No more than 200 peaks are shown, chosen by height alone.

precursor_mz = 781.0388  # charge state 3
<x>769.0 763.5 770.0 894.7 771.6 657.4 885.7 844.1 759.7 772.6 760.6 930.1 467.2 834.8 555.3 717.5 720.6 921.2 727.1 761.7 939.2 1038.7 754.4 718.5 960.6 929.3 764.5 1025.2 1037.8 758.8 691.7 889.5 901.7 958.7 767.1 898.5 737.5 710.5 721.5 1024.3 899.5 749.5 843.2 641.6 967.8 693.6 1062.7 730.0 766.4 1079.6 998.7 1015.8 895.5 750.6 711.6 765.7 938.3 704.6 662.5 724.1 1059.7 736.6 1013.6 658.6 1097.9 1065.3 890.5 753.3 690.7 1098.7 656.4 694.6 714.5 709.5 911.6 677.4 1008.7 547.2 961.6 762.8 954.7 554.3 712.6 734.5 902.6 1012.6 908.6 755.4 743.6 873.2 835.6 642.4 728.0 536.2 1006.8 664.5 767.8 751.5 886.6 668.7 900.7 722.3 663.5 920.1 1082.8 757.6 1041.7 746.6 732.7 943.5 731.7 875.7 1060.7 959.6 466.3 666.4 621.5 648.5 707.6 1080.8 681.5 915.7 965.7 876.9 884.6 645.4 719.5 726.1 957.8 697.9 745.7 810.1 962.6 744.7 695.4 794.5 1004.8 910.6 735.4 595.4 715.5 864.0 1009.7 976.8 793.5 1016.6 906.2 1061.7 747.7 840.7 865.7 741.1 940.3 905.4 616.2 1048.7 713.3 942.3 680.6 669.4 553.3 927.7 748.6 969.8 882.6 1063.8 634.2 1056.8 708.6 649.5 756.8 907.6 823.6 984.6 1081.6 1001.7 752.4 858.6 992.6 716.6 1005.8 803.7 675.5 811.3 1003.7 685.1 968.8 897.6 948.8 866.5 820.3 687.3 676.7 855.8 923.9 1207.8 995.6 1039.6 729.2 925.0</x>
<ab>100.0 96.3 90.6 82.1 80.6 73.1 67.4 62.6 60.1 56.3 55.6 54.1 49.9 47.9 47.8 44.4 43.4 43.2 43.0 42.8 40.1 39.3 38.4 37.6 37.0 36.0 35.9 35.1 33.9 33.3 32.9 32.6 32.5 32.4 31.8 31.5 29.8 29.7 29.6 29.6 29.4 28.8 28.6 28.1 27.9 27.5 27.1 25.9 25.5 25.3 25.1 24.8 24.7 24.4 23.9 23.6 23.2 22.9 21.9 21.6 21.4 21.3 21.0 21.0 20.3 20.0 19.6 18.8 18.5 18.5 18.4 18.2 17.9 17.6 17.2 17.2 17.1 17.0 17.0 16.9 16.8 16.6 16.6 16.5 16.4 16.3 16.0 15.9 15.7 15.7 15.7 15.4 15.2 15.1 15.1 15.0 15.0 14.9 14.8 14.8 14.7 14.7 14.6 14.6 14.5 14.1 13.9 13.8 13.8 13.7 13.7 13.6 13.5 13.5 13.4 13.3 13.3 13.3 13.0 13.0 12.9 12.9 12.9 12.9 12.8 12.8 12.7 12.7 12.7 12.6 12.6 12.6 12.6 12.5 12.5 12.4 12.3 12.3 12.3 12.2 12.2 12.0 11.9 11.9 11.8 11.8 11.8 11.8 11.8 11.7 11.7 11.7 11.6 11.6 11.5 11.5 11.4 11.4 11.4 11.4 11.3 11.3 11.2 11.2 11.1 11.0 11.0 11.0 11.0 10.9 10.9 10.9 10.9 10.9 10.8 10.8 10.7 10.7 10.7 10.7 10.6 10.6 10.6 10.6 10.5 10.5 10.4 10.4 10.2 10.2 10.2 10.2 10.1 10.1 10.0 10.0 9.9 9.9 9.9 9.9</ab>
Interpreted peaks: 536.2 (b4), 547.2 (y5), 691.7 (b11 2+), 727.1 (b12 2+), 889.5 (y8), 890.5 (y8 iso1), 960.6 (y9), 961.6 (y9 iso1), 1059.7 (y10), 1060.7 (y10 iso1)
Leading candidate: MM[Oxidation]EQQDKFEVVAINDLTDAK (tentative); M[Oxidation]MEQQDKFEVVAINDLTDAK (tentative)
Protein's organism: Clostridioides difficile | Measured neutral mass: 2340.095 Da

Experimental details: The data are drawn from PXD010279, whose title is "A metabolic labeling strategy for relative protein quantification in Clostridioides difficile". The sample originates from Clostridioides difficile 630. Conditions of this sample: strain: 630Δerm; material: cells; extract: cytosolic protein fraction; medium: brain heart infusion (BHI) complex medium; time: late exponential phase; internal standard: 15N-labelled cells grown on 15N-CDCM. Proteins were subjected to digestion with trypsin. Spectra were acquired by CID fragmentation; the instrument was LTQ Orbitrap Velos. Low-resolution MS/MS; allow 0.5 m/z on fragment masses.